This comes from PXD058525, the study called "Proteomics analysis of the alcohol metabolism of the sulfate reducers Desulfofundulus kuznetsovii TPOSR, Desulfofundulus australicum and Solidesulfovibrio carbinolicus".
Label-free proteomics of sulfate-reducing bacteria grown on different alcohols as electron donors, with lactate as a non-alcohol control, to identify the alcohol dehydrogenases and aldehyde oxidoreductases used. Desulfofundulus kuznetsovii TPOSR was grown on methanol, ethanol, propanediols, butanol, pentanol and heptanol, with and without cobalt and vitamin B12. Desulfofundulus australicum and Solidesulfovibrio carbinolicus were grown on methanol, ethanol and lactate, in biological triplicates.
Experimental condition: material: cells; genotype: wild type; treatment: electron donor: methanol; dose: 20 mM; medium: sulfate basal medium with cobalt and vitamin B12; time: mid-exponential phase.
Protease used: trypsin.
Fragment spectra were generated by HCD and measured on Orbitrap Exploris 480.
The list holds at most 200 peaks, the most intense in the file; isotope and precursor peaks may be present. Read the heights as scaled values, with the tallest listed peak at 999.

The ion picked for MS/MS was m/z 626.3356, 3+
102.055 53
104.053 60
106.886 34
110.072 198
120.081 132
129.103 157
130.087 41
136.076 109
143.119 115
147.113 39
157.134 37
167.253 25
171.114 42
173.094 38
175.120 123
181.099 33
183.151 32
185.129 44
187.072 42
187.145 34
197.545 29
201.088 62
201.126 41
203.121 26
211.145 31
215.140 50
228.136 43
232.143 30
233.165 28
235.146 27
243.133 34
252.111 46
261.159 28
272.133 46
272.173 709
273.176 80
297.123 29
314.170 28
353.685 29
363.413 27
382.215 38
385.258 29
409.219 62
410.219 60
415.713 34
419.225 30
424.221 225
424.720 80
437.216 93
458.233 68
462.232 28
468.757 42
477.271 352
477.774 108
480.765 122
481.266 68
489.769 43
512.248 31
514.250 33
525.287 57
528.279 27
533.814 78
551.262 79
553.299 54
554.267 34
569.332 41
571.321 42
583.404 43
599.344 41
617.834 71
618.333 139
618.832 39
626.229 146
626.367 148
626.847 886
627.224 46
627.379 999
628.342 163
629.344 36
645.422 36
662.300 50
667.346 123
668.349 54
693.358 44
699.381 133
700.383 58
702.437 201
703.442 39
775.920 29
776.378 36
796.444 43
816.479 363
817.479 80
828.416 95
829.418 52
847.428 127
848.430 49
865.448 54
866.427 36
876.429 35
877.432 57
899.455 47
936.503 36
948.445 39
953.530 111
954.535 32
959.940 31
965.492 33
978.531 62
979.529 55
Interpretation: LPQDVNPTLAEAGLADPR
Match probability: 99%
Matched intensity: 24%; Measured neutral mass: 1875.985 Da
Ion assignments: 175.12 (y1), 272.17 (y2), 458.23 (y4), 571.32 (y5), 628.34 (y6), 699.38 (y7), 828.42 (y8), 899.46 (y9), 211.15 (b2), 553.30 (b5), 667.35 (b6), 865.45 (b8), 978.53 (b9), 847.43 (b8-H2O), 183.15 (a2), 314.17 (LAE internal), 102.06 (imm(E)), 273.18 (y2 13C), 629.34 (y6 13C), 668.35 (b6 13C), 700.38 (y7 13C), 829.42 (y8 13C), 848.43 (b8-H2O 13C), 979.53 (b9 13C)